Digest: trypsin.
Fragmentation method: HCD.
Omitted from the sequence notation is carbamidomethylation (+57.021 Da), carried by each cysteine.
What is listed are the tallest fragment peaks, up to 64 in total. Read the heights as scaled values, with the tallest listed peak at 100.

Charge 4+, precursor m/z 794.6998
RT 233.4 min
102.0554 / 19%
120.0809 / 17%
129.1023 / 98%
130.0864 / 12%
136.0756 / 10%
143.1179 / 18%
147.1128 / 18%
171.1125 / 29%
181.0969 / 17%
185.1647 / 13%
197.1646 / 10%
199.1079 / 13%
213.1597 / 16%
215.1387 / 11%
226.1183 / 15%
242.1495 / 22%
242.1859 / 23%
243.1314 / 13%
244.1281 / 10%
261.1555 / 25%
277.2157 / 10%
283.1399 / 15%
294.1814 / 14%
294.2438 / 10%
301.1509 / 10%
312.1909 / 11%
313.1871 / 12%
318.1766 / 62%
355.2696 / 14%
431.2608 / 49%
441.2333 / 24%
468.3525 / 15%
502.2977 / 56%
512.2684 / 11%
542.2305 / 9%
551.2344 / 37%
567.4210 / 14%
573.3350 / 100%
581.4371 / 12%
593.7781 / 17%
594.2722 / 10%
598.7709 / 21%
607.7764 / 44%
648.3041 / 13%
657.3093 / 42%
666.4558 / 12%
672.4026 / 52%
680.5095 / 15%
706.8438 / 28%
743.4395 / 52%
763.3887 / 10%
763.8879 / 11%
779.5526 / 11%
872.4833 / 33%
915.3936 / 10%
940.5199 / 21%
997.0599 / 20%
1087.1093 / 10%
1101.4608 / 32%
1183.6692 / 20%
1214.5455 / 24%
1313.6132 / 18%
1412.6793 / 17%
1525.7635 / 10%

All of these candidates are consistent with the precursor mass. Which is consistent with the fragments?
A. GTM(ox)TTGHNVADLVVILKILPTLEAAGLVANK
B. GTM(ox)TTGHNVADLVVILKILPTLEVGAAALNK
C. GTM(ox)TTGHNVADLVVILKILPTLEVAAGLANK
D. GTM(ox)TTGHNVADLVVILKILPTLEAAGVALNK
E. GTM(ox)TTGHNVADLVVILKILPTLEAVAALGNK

Candidate E. b and y ions matched: 20 for A, 19 for B, 20 for C, 19 for D and 23 for E.

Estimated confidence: 99%
Fragment matches: 102.0554 [imm E] | 129.1023 [y1-H2O+] | 130.0864 [y1-NH3+] | 143.1179 [internal-VA-CO] | 147.1128 [y1+] | 171.1125 [internal-VA] | 181.0969 [internal-PT-H2O] | 185.1647 [internal-LV-CO] | 199.1079 [internal-PT] | 213.1597 [internal-LV] | 215.1387 [internal-TL] | 242.1495 [internal-AVA] | 242.1859 [internal-LK] | 243.1314 [internal-LE] | 244.1281 [y2-NH3+] | 261.1555 [y2+] | 294.1814 [internal-LPT-H2O] | 301.1509 [y3-NH3+] | 312.1909 [internal-LPT] | 313.1871 [internal-AVAA] | 318.1766 [y3+] | 355.2696 [internal-ILK] | 431.2608 [y4+] | 441.2333 [internal-PTLE] | 468.3525 [internal-ILKI] | 502.2977 [y5+] | 512.2684 [internal-PTLEA] | 542.2305 [b11-H2O++] | 551.2344 [b11++] | 573.3350 [y6+] | 598.7709 [b12-H2O++] | 607.7764 [b12++] | 648.3041 [b13-H2O++] | 657.3093 [b13++] | 672.4026 [y7+] | 706.8438 [b14++] | 743.4395 [y8+] | 763.3887 [b15++] | 763.8879 [b15++ isotope] | 872.4833 [y9+] | 915.3936 [b9+] | 940.5199 [b18++] | 997.0599 [b19++] | 1087.1093 [b21-H2O++] | 1101.4608 [b11+] | 1183.6692 [y12+] | 1214.5455 [b12+] | 1313.6132 [b13+] | 1412.6793 [b14+] | 1525.7635 [b15+]